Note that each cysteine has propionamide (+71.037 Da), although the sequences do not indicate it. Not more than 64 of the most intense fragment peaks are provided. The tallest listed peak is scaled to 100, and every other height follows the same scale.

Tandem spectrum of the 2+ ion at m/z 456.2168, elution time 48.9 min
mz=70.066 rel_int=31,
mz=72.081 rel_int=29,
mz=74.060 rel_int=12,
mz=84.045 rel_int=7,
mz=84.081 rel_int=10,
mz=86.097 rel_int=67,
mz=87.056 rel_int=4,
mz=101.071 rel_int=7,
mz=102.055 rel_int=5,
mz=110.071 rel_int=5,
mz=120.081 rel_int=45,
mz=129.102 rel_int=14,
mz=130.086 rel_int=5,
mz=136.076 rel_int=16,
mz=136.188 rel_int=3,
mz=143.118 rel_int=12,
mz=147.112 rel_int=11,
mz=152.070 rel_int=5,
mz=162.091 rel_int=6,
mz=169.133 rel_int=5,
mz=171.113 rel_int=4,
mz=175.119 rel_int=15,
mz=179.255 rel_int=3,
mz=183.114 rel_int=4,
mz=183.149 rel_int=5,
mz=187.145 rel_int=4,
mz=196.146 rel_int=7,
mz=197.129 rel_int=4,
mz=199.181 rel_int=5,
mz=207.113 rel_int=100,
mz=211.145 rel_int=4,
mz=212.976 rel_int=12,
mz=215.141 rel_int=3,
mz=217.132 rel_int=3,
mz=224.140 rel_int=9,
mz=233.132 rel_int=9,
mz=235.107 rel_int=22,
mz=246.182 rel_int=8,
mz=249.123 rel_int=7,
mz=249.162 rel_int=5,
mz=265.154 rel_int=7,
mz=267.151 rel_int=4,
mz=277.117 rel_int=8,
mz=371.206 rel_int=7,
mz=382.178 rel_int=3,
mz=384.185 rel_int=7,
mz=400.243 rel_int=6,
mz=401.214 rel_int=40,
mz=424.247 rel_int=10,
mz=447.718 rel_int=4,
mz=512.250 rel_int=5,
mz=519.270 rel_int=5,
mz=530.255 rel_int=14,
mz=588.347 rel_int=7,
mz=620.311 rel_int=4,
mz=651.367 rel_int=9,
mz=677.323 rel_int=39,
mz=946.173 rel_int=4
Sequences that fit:
#1 SFFEPER, near certain
PTMs: none; Theoretical neutral mass: 910.4185 Da; Precursor error: +0.6 ppm; Share of listed intensity explained: 49%; Cleavages seen: 4 of 6; Protein match: Aldehyde oxidase 1 (AOX1, P48034); Organism: Bos taurus; Residues whose order the peaks leave open: S1-F2, P5-E6
Explained peaks: 70.066 (immonium P), 84.045 (immonium E-H2O), 102.055 (immonium E), 120.081 (immonium F), 175.119 (y1), 207.113 (a2), 235.107 (b2), 249.123 (int FE-CO), 277.117 (int FE), 382.178 (b3), 384.185 (y3-NH3), 401.214 (y3), 512.250 (y4-H2O), 530.255 (y4), 677.323 (y5)

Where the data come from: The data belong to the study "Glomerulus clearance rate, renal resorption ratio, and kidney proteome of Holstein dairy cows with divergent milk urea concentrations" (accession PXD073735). Species sampled: Bos taurus. Conditions of this sample: strain: German Holstein; material: kidney cortex and medulla; medium: total mixed ration, 15% crude protein. Proteins were proteolysed with trypsin. Data were collected on Q Exactive HF.